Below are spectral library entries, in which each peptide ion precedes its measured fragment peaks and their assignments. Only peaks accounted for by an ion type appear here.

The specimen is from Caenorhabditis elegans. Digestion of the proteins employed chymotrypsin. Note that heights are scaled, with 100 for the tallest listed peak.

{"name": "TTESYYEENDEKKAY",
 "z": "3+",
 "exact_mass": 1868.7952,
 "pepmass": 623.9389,
 "msms": [[175.11,68,"a2"],[182.08,48,"y1"],[185.09,69,"b2-H2O"],[203.10,100,"b2"],[314.14,21,"b3-H2O"],[381.21,33,"y3"],[638.35,21,"y5"],[867.42,23,"y7"],[996.46,34,"y8"],[1107.50,36,"y9-H2O"],[1125.51,31,"y9"],[1288.57,54,"y10"],[1538.66,21,"y12"]]}
Probability correct: 99%

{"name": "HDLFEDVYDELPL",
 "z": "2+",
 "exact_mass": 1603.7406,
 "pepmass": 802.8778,
 "msms": [[136.08,5,"imm(Y)"],[211.14,1,"y2-H2O"],[229.15,100,"y2"],[245.08,5,"internal-ED"],[253.09,13,"b2"],[277.12,1,"internal-FE"],[279.10,6,"internal-YD"],[342.24,2,"y3"],[348.17,6,"b3-H2O"],[366.18,9,"b3"],[376.19,1,"internal-DLF"],[378.17,1,"internal-DVY"],[392.15,2,"internal-FED"],[408.14,2,"internal-YDE"],[485.25,3,"a4"],[505.23,2,"internal-DLFE"],[513.25,8,"b4"],[614.29,2,"a5"],[642.29,8,"b5"],[739.31,7,"b6-H2O"],[757.32,30,"b6"],[828.39,8,"a7"],[838.37,4,"b7-H2O"],[856.38,29,"b7"],[991.45,2,"a8"],[1019.45,8,"b8"],[1116.46,4,"b9-H2O"],[1134.47,21,"b9"],[1235.52,4,"a10"],[1245.51,4,"b10-H2O"],[1263.52,21,"b10"],[1348.61,2,"a11"],[1358.59,1,"b11-H2O"],[1376.60,5,"b11"]]}
Probability correct: 99%

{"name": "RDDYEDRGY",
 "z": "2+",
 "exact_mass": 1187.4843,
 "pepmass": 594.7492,
 "msms": [[112.09,9,"imm(R-NH3)"],[136.08,48,"imm(Y)"],[182.08,42,"y1"],[239.10,22,"y2"],[255.11,31,"b2-NH3"],[272.14,20,"b2"],[370.14,23,"b3-NH3"],[378.18,25,"y3-NH3"],[387.16,100,"b3"],[395.20,86,"y3"],[467.19,14,"b7-NH3 2+"],[493.20,7,"y4-NH3"],[495.70,16,"b8-NH3 2+"],[510.23,41,"y4"],[533.20,10,"b4-NH3"],[550.23,26,"b4"],[585.75,12,"precursor-H2O 2+"],[639.27,25,"y5"],[651.27,26,"a5"],[662.24,20,"b5-NH3"],[679.27,60,"b5"],[776.29,10,"b6-H2O"],[777.27,28,"b6-NH3"],[794.30,86,"b6"],[802.34,79,"y6"],[917.36,42,"y7"],[933.37,15,"b7-NH3"],[950.40,45,"b7"],[990.39,13,"b8-NH3"],[1032.39,35,"y8"]]}
Probability correct: 99%

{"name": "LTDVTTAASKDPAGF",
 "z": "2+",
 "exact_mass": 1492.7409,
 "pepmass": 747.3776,
 "msms": [[141.10,8,"internal-PA-CO"],[166.09,23,"y1"],[169.10,21,"internal-PA"],[173.09,8,"internal-TA"],[185.09,17,"internal-DP-CO"],[187.11,37,"internal-DV-CO"],[187.14,35,"a2"],[197.13,29,"b2-H2O"],[201.12,11,"internal-VT"],[213.09,7,"internal-DP"],[215.10,11,"internal-DV"],[215.14,35,"b2"],[217.08,15,"internal-TD"],[223.11,24,"y2"],[226.12,14,"internal-PAG"],[244.13,15,"internal-KD"],[256.13,16,"internal-TTA-H2O"],[274.14,11,"internal-TTA"],[284.12,15,"internal-DPA"],[298.14,12,"internal-TDV-H2O"],[312.16,82,"b3-H2O"],[316.15,27,"internal-TDV"],[330.17,100,"b3"],[341.15,11,"internal-DPAG"],[345.18,7,"internal-TTAA"],[391.20,79,"y4"],[402.20,25,"internal-ASKD"],[417.20,11,"internal-TDVT"],[506.22,32,"y5"],[512.27,9,"b5-H2O"],[530.28,7,"b5"],[574.28,49,"y12-NH3 2+"],[634.32,30,"y6"],[703.34,11,"y7-H2O"],[721.35,57,"y7"],[792.39,47,"y8"],[863.42,37,"y9"],[964.47,34,"y10"],[1065.52,39,"y11"],[1103.56,19,"b11"]]}
Probability correct: 99%